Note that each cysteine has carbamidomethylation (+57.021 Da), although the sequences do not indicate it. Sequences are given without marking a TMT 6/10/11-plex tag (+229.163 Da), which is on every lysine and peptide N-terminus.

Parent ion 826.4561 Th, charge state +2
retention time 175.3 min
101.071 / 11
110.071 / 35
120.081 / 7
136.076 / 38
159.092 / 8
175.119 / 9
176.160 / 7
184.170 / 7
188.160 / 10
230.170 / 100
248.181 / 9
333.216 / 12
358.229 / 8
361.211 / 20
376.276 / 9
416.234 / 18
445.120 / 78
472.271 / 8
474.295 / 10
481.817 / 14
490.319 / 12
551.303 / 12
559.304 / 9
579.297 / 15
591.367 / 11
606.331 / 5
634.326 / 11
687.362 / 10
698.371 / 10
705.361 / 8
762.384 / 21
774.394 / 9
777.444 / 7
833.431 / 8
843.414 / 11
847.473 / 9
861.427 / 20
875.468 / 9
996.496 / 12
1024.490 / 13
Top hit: MLCAGLWTGGK
ID confidence: near certain, 99%
Mods: only the fixed ones; Calculated mass: 1650.8991 Da; Mass error: -0.9 ppm; Source protein: Kallikrein-2 (KLK2, P20151); Species: Homo sapiens; Measured neutral mass: 1650.898 Da; Peptide ends: one end was not made by the enzyme
Peak identities: y1 = 376.276; y3 = 490.319; y4 = 591.367; y5 = 777.444; b1 = 361.211; b2 = 474.295; b3 = 634.326; b4 = 705.361; b5 = 762.384; b6 = 875.468; a1 = 333.216; a3 = 606.331; a6 = 847.473; imm(W) = 159.092; tag ion = 230.170

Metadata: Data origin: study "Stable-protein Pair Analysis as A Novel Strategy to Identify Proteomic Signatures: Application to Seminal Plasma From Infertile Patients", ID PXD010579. Origin (species): Homo sapiens. Experimental condition: material: seminal plasma. The proteins were cleaved with trypsin. Tandem mass spectra were obtained on LTQ Orbitrap Velos by means of HCD fragmentation.